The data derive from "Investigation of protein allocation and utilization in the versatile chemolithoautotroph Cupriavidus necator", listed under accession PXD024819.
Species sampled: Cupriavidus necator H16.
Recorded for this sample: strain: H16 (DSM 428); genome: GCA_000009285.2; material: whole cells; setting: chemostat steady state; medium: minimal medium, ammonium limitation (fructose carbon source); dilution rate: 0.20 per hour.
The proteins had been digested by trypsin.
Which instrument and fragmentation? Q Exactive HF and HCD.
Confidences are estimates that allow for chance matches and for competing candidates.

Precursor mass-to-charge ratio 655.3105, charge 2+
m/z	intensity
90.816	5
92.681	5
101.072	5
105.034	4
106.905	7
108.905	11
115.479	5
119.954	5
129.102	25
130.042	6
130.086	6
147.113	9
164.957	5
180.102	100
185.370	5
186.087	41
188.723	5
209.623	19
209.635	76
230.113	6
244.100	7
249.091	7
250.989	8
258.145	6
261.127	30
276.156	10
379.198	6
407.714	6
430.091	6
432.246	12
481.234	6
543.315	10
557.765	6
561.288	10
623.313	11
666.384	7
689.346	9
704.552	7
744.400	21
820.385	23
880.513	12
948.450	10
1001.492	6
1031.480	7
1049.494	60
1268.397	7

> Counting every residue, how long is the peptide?
It contains 11 residues.

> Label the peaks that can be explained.
y9 at 1049.49 | b2 at 261.13 | y1-H2O at 129.10 | y7 at 820.39 | y4 at 432.25 | p-CH4SO²⁺ at 623.31 | y2 at 276.16 | y5 at 561.29 | y8 at 948.45 | y1 at 147.11 | y6 at 689.35 | y9-H2O at 1031.48 | y1-NH3 at 130.09 | y2-H2O at 258.15 | imm(Q) at 101.07

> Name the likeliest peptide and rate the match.
IM[Oxidation]TQMQEGVEK
Estimated confidence: 99%

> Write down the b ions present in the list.
b2.